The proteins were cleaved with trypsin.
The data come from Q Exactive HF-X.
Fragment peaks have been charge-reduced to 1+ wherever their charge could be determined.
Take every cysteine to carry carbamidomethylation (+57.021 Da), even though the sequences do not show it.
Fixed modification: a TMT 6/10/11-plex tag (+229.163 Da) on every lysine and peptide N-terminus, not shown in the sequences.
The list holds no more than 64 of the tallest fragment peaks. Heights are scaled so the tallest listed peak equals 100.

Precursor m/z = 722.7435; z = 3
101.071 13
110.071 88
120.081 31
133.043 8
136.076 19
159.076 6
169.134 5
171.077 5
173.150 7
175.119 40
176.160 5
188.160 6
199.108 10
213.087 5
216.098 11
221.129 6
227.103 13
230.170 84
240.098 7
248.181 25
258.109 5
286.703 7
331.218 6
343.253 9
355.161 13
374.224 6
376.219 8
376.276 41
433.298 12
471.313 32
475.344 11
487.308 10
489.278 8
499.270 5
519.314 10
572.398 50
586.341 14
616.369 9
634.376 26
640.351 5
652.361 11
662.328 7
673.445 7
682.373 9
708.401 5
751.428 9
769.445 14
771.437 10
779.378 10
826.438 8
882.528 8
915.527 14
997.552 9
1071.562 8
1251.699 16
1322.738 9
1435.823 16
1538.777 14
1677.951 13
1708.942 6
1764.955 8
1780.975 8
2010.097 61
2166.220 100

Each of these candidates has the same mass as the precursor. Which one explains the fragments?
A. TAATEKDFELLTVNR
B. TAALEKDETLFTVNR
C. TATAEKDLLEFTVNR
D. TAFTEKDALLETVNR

D (TAFTEKDALLETVNR). Looking at matched b and y ions, we get 6 for A, 5 for B, 5 for C and 8 for D.

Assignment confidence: 99%
Peak identities:
120.08 → Imm-F
175.12 → y1
230.17 → cleaved tag
331.22 → b1
489.28 → y4
915.53 → y8
1251.70 → b7
1322.74 → b8
1435.82 → b9
1677.95 → b11
2166.22 → prec